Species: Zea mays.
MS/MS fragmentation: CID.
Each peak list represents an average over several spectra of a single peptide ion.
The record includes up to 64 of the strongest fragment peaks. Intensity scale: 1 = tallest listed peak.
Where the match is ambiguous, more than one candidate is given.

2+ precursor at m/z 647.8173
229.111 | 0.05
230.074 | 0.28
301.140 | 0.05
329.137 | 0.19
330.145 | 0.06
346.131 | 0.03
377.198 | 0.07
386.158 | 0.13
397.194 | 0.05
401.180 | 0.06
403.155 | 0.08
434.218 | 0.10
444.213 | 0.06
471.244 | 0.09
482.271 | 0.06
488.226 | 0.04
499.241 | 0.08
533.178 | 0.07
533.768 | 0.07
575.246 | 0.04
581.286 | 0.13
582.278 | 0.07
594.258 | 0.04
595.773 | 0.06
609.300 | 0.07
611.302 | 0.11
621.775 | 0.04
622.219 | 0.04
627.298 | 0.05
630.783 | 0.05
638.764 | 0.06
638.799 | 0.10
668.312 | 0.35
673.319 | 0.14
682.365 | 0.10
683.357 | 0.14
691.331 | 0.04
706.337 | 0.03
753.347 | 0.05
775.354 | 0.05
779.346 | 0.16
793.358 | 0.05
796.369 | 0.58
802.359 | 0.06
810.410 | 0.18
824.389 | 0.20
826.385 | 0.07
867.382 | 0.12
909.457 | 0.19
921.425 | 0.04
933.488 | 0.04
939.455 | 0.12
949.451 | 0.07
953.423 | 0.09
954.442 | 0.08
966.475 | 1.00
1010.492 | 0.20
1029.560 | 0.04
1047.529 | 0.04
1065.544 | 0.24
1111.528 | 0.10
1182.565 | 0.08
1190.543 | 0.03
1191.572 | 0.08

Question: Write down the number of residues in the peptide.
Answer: Length: 12 residues.

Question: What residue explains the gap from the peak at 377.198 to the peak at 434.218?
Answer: The separation is 57.020, consistent with glycine (G) at residue mass 57.021.

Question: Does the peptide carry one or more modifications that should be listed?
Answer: No, nothing to report.

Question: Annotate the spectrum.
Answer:
| m/z | ion |
|---|---|
| 966.475 | y9 |
| 796.369 | y7 |
| 668.312 | y6 |
| 230.074 | b2 |
| 1065.544 | y10 |
| 329.137 | b3 |
| 909.457 | y8 |
| 779.346 | y7-17 |
| 581.286 | y5 |
| 386.158 | b4 |
| 434.218 | y4 |
| 638.799 | precursor-18^2 |
| 471.244 | a5 |
| 499.241 | b5 |
| 949.451 | y9-17 |
| 609.300 | b6-18 |
| 582.278 | y11-17^2 |
| 377.198 | y3 |
| 330.145 | b3 iso1 |
| 301.140 | a3 |
| 627.298 | b6 |
| 1047.529 | y10-18 |

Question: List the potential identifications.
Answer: NDVGLQSFGTEK
Conf.: firm, 99%
Could also be: -

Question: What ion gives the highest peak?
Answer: The annotation at m/z 966.475 is y9, which stands for the last 9 residues (GLQSFGTEK), charge 1+.